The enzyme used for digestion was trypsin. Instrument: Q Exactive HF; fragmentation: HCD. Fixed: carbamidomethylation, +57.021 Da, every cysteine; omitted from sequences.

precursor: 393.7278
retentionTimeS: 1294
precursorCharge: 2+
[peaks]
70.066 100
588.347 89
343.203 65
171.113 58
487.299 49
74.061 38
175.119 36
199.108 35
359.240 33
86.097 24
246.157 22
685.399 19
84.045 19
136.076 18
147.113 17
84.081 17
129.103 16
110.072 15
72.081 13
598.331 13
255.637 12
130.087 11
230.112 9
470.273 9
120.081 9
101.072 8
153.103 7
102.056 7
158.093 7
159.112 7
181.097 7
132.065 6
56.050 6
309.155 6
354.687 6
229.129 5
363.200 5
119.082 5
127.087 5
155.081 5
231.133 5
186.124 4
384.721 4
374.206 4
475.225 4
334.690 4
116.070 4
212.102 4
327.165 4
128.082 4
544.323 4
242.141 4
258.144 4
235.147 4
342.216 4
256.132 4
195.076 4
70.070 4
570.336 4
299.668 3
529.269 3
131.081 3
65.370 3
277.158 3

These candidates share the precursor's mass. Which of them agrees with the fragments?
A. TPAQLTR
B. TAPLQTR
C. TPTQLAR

C, i.e. TPTQLAR.

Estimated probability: 99%
Fragment assignments: 70.066 = immonium P, 74.061 = a1, 84.045 = immonium Q-NH3, 86.097 = immonium L/I, 101.072 = immonium Q, 158.093 = y1-NH3, 171.113 = a2, 175.119 = y1, 181.097 = b2-H2O, 199.108 = b2, 212.102 = TQ-H2O internal, 229.129 = y2-NH3, 230.112 = TQ internal, 246.157 = y2, 309.155 = PTQ-H2O internal, 327.165 = PTQ internal, 334.690 = y6-NH3++, 342.216 = y3-NH3, 343.203 = y6++, 359.240 = y3, 384.721 = prec-H2O++, 470.273 = y4-NH3, 487.299 = y4, 570.336 = y5-H2O, 588.347 = y5, 685.399 = y6